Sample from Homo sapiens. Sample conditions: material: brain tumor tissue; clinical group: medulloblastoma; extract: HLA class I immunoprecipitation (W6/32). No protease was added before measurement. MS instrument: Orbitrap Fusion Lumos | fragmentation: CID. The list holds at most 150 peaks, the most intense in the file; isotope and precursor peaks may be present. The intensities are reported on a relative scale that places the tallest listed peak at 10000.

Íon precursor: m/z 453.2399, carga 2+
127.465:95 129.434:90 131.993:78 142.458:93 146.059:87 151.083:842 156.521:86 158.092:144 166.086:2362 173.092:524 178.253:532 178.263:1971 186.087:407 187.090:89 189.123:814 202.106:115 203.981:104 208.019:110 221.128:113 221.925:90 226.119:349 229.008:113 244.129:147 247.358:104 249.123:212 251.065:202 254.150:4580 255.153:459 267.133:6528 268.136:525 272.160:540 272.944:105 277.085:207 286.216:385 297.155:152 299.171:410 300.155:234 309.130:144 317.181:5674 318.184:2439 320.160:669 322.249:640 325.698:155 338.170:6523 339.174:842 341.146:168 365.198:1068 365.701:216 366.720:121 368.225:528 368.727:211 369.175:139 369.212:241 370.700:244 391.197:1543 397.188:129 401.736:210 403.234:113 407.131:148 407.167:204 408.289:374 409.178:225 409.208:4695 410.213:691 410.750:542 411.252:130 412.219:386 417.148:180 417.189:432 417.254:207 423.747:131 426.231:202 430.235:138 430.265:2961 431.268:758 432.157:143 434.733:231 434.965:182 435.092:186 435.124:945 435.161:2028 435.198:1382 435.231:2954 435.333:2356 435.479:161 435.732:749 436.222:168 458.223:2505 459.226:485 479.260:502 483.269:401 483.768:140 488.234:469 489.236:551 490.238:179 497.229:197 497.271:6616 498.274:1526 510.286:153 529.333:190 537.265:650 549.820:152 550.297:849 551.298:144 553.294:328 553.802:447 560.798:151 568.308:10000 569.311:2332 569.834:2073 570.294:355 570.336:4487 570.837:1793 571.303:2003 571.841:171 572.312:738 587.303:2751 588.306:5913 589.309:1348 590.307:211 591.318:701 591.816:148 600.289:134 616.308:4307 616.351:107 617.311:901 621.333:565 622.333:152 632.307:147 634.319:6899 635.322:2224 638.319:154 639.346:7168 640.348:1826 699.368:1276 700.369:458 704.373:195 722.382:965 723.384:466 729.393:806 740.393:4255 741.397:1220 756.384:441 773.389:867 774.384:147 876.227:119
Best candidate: ASLPQAATF (0.99)
Cleavages seen: 6 of 8; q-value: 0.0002; From protein: Genetic suppressor element 1 (GSE1, Q14687); Location: 691-699; Measured neutral mass: 904.465 Da; Order not fixed by the main ion series: A1-L3
Fragment ions: 166.086: y1, 226.119: internal PQ, 244.129: internal AAT, 249.123: y2-H2O, 254.150: b3-H2O, 255.153: b3-H2O isotope, 267.133: y2, 268.136: y2 isotope, 272.160: b3, 297.155: internal PQA, 320.160: y3-H2O, 338.170: y3, 339.174: y3 isotope, 369.212: b4, 391.197: y4-H2O, 409.208: y4, 410.213: y4 isotope, 426.231: internal SLPQ, 479.260: b5-H2O, 497.271: b5, 498.274: b5 isotope, 537.265: y5, 550.297: b6-H2O, 551.298: b6-H2O isotope, 568.308: b6, 569.311: b6 isotope, 616.308: y6-H2O, 617.311: y6-H2O isotope, 621.333: b7-H2O, 622.333: b7-H2O isotope, 634.319: y6, 635.322: y6 isotope, 639.346: b7, 640.348: b7 isotope, 722.382: b8-H2O, 723.384: b8-H2O isotope, 729.393: y7-H2O, 740.393: b8, 741.397: b8 isotope
Apparently also in the isolation window: ATSDLVNAI, charge 2, m/z 452.24; its peaks: 173.092: b2, 317.181: y3, 488.234: b5, 529.333: y5, 587.303: b6